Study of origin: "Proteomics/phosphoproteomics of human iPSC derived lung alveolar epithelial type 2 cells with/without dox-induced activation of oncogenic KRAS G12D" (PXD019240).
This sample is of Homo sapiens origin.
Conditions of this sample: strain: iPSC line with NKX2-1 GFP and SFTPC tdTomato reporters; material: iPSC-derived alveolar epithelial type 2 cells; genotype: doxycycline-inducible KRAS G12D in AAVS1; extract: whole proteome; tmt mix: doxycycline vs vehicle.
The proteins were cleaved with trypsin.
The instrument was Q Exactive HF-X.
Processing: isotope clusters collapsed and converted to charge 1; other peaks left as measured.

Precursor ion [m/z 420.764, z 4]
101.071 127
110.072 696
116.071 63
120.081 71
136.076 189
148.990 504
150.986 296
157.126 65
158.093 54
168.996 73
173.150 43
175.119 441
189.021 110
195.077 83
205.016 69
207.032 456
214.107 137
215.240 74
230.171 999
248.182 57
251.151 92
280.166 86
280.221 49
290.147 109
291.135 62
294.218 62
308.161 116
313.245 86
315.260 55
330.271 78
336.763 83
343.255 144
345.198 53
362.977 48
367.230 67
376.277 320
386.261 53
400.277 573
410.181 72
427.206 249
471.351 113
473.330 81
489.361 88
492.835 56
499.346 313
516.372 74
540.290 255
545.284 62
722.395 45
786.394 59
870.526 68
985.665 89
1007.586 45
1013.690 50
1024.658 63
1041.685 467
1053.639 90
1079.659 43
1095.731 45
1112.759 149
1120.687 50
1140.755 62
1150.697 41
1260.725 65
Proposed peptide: (+229.16)-LGVQK(+229.16)GVLHDR [confident]
Modified residues: a TMT 6/10/11-plex tag on the N-terminus and a TMT 6/10/11-plex tag on K5
Chemical formula: C69[13C]8H132N20[15N]2O19
Monoisotopic mass: 1679.0248 Da
Measured neutral mass: 1679.027 Da
Order not shown by the fragments: none
Ion assignments: 230.171 is cleaved tag; 110.072 is imm H; 400.277 is b2; 1041.685 is b6; 175.119 is y1; 499.346 is b3; 540.290 is y4; 427.206 is y3; 1112.759 is a7; 343.255 is b1; 214.107 is y3++; 101.071 is imm Q; 471.351 is a3; 290.147 is y2; 251.151 is internal-LH; 1053.639 is y7; 410.181 is y3-NH3; 1024.658 is b6-NH3; 1140.755 is b7; 492.835 is b5++; 315.260 is a1; 158.093 is y1-NH3; 1013.690 is a6